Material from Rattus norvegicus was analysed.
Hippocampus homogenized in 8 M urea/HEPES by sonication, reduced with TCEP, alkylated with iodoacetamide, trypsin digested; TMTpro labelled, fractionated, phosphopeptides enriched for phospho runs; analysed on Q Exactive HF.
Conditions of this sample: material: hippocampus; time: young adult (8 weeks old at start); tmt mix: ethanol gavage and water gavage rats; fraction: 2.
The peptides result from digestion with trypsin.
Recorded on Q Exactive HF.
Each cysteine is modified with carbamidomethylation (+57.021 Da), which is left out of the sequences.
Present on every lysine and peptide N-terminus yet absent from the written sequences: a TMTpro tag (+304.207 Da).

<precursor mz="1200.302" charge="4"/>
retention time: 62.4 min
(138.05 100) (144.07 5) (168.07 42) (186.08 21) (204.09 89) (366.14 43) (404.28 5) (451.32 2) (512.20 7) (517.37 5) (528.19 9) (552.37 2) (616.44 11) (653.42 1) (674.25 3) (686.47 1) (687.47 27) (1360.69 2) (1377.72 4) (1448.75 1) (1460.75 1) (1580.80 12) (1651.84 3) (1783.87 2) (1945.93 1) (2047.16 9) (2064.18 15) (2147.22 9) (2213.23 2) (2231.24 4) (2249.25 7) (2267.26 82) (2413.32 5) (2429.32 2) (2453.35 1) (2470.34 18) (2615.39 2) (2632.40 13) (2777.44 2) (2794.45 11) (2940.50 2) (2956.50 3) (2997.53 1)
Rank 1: VLVAPPSEEANTTK plus an N-glycan near 2733 Da; its composition is open, taking the precursor as the M+1 isotope peak (prob. 90%)
Measured neutral mass: 4797.179 Da
Interpreted peaks:
oxonium HexNAc fragment: 138.05
oxonium HexNAc: 204.09
Y1+: 2267.26
oxonium HexHexNAc: 366.14
oxonium HexNAc-2H2O: 168.07
b4+: 687.47
oxonium HexNAc-H2O: 186.08
Y2+: 2470.34
Y0+: 2064.18
Y3+: 2632.40
Y4+: 2794.45
b3+: 616.44
oxonium Hex2HexNAc: 528.19
oxonium HexHexNAcFuc: 512.20
b1+: 404.28
oxonium HexNAc fragment: 144.07
Y1+Fuc+: 2413.32
b2+: 517.37
y10+: 1377.72
Y5+: 2956.50
y1+: 451.32
y2+: 552.37
y10-NH3+: 1360.69
y3+: 653.42
y11+: 1448.75